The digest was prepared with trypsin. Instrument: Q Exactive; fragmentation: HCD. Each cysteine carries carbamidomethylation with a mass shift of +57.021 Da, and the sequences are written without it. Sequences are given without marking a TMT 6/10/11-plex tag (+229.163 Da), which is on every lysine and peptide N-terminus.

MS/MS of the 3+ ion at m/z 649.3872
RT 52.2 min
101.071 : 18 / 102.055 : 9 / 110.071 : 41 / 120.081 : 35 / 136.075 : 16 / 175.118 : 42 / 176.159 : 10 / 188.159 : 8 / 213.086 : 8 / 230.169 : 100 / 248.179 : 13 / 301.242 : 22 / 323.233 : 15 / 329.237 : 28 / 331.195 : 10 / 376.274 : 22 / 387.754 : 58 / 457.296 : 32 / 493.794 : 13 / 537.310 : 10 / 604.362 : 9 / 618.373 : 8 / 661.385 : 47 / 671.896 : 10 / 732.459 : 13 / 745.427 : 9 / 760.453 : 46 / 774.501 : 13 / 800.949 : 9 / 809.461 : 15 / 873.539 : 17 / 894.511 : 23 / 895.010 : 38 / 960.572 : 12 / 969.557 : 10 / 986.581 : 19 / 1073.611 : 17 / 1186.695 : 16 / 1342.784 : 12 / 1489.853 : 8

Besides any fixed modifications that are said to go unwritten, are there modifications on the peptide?
No.

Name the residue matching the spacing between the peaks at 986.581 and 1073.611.
It works out to 87.030, which fits serine (S) (residue mass 87.032).

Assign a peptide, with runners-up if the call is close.
VQFGVLSPDELKR, probability 0.99

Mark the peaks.
101.07	immonium Q
102.06	immonium E
120.08	immonium F
175.12	y1
213.09	PD internal
230.17	whole tag
301.24	a1
323.23	y3++
329.24	b1
387.75	y4++
457.30	b2
493.79	y6++
537.31	y7++
604.36	b3
661.39	b4
671.90	y10++
732.46	a5
745.43	y11++
760.45	b5
774.50	y4
800.95	y12-NH3++
809.46	y12++
873.54	b6
960.57	b7
969.56	y6-NH3
986.58	y6
1073.61	y7
1186.70	y8
1342.78	y10
1489.85	y11

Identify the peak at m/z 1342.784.
It is y10 at m/z 1342.784: the last 10 residues (GVLSPDELKR), charge 1+.

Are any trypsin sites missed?
Uncut after K12; total 1.